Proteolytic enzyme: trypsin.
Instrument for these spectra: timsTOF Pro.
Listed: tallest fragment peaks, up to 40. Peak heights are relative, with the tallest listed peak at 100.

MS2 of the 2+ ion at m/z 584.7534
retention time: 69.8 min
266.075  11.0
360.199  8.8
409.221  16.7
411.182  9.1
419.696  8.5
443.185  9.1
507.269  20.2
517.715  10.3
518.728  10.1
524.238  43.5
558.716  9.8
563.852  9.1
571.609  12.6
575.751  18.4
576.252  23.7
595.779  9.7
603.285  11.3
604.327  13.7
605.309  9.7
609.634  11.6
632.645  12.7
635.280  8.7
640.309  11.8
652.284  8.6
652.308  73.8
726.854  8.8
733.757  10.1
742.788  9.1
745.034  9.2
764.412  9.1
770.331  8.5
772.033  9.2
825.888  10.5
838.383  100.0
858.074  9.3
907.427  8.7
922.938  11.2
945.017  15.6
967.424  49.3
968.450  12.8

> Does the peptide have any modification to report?
None to report.

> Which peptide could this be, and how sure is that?
NSEWQDFSR (confident)

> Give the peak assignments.
838.383 is y_6, 652.308 is y_5, 967.424 is y_7, 524.238 is y_4, 576.252 is precursor-NH3++, 575.751 is precursor-H2O++, 409.221 is y_3, 518.728 is y_8-H2O++, 411.182 is y_6-NH3++, 635.280 is y_5-NH3, 419.696 is y_6++

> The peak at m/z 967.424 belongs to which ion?
m/z 967.424 represents y_7, namely the last 7 residues (EWQDFSR), charge 1+.